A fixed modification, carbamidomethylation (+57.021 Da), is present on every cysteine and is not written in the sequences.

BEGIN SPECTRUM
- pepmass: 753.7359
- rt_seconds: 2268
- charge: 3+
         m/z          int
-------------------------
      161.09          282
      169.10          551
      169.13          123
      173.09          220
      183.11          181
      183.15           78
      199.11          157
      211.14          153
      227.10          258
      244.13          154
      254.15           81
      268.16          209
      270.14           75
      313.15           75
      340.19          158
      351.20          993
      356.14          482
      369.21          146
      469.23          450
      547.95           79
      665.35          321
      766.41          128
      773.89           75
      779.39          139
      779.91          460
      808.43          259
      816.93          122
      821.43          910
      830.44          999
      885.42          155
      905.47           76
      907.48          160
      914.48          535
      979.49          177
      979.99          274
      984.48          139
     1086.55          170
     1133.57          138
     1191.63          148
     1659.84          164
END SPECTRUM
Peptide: LPEEPVNKPEPVTGATPAVTAAA - very high
Mods: none
Chemical formula: C100H163N25O34
Calculated monoisotopic mass: 2258.1794 Da
Intensity explained: 67%
Bonds covered: 10 of 22
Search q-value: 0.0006
Measured neutral mass: 2258.186 Da
Matched peaks:
m/z 161.09: y2
m/z 169.10: internal PA
m/z 173.09: internal AT
m/z 183.15: a2
m/z 199.11: internal TP
m/z 211.14: b2
m/z 227.10: internal PE
m/z 244.13: internal TAA
m/z 268.16: internal PAV
m/z 270.14: internal ATP
m/z 340.19: b3
m/z 356.14: internal PEE
m/z 369.21: internal TPAV
m/z 469.23: b4
m/z 665.35: b6
m/z 779.39: b7
m/z 779.91: b15²⁺
m/z 821.43: b16-H2O²⁺
m/z 830.44: b16²⁺
m/z 905.47: b18-H2O²⁺
m/z 907.48: b8
m/z 914.48: b18²⁺

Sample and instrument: This sample is of Verticillium dahliae JR2 origin. The sample: strain: JR2; material: vegetative mycelium; medium: potato dextrose medium; time: 72 h growth; extract: GFP-Trap affinity pull-down eluate. The proteins were cleaved with trypsin. Spectra were recorded on Q Exactive HF using HCD fragmentation.